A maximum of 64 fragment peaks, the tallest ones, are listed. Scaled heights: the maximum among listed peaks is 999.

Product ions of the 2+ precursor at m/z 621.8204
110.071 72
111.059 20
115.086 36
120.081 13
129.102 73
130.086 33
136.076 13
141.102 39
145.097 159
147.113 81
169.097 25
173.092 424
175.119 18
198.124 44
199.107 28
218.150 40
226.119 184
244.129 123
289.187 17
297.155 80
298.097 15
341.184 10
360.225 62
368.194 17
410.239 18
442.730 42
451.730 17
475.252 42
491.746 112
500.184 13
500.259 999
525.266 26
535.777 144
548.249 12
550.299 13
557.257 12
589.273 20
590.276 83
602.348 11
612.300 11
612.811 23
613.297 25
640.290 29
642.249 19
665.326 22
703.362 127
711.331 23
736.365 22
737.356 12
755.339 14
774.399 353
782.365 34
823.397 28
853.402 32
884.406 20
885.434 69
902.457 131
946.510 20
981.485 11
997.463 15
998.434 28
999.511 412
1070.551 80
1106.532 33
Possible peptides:
1. TAAPQALDDAAAK (0.99)
Modified residues: none
Calculated monoisotopic mass: 1241.6252 Da
Mass error: +0.9 ppm
Explained intensity: 85%
Cleavages seen: 11 of 12
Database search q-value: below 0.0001
Protein: Retinol dehydrogenase 13-like (si:ch211-107o10.3, A0A8D3A3I9)
Position in protein: 304-316
Peak identities:
110.071 72 unassigned
111.059 20 unassigned
115.086 36 unassigned
120.081 13 unassigned
129.102 73 y1-H2O
130.086 33 y1-NH3
136.076 13 unassigned
141.102 39 internal AP-CO
145.097 159 a2
147.113 81 y1
169.097 25 internal AP
173.092 424 b2
175.119 18 unassigned
198.124 44 unassigned
199.107 28 unassigned
218.150 40 y2
226.119 184 b3-H2O
244.129 123 b3
289.187 17 y3
297.155 80 internal APQ
298.097 15 unassigned
341.184 10 b4
360.225 62 y4
368.194 17 internal AAPQ
410.239 18 internal PQAL
442.730 42 y9-H2O(2+)
451.730 17 y9(2+)
475.252 42 y5
491.746 112 y10-NH3(2+)
500.184 13 unassigned
500.259 999 y10(2+)
525.266 26 internal PQALD
535.777 144 y11(2+)
548.249 12 unassigned
550.299 13 unassigned
557.257 12 unassigned
589.273 20 unassigned
590.276 83 y6
602.348 11 unassigned
612.300 11 unassigned
612.811 23 prec-H2O(2+)
613.297 25 unassigned
640.290 29 internal PQALDD
642.249 19 unassigned
665.326 22 unassigned
703.362 127 y7
711.331 23 unassigned
736.365 22 unassigned
737.356 12 unassigned
755.339 14 unassigned
774.399 353 y8
782.365 34 unassigned
823.397 28 unassigned
853.402 32 unassigned
884.406 20 unassigned
885.434 69 y9-NH3
902.457 131 y9
946.510 20 unassigned
981.485 11 unassigned
997.463 15 unassigned
998.434 28 unassigned
999.511 412 y10
1070.551 80 y11
1106.532 33 unassigned
Likely interfering peptide: EDSSSADFVER (2+, m/z 621.27): 175.119 (y1) | 550.299 (y4) | 665.326 (y5) | 736.365 (y6) | 823.397 (y7) | 997.463 (y9)

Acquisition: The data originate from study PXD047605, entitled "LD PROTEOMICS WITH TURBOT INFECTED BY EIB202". Organism of origin: Scophthalmus maximus. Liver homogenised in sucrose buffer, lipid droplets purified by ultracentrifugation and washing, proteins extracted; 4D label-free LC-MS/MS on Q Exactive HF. The digest was prepared with trypsin. Spectra were acquired by HCD fragmentation; the instrument was Q Exactive HF.